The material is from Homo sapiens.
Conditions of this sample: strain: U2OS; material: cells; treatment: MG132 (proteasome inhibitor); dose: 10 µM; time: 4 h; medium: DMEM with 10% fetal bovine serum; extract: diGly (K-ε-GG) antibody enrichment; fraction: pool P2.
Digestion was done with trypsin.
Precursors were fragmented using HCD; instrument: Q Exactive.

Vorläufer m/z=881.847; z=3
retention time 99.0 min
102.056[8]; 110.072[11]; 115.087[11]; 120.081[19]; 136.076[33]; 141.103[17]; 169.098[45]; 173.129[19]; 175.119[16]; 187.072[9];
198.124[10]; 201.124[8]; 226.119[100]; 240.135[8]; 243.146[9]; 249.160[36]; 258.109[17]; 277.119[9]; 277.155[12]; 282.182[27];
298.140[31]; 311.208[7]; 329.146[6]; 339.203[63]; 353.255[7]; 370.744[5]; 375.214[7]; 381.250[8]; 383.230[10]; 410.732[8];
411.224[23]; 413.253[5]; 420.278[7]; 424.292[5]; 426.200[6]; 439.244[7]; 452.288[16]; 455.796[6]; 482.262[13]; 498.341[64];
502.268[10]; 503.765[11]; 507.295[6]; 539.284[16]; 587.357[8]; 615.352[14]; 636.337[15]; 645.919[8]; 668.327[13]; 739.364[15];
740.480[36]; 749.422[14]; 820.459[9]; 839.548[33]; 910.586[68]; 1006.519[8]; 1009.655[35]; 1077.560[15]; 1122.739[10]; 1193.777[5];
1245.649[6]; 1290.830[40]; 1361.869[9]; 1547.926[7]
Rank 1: LYPQLPAEIAGEAPALVAVK[GG]PLLR [99%]
Mods: a diglycine remnant of ubiquitin on K20 | Molecular formula: C123H203N31O33 | Calculated monoisotopic mass: 2642.5160 Da | Backbone bonds with an ion: 14 of 23 | Protein: Ectopic P granules protein 5 homolog (EPG5, Q9HCE0) | Protein positions: 215-238 | Taxon: Homo sapiens | Neutral mass: 2642.519 Da
Peaks accounted for: 910.586 y7, 498.341 y4, 339.203 int. PQL, 1290.830 y11, 740.480 y5, 249.160 a2, 1009.655 y8, 839.548 y6, 136.076 Imm-Y, 298.140 int. PAE, 282.182 int. LPA, 411.224 int. LPAE, 258.109 int. AGE, 539.284 int. PAEIAG, 175.119 y1, 452.288 int. PALVA, 636.337 int. PQLPAE, 615.352 b5, 482.262 int. PAEIA, 277.155 b2, 502.268 b4, 1122.739 y9, 1361.869 y12, 102.056 Imm-E, 240.135 int. APA, 587.357 a5, 645.919 y11²⁺, 381.250 int. PALV, 1547.926 y14, 420.278 y6²⁺, 329.146 int. AGEA, 507.295 int. PQLPA, 455.796 y7²⁺, 1193.777 y10, 370.744 y5²⁺, 413.253 int. AVK[GG]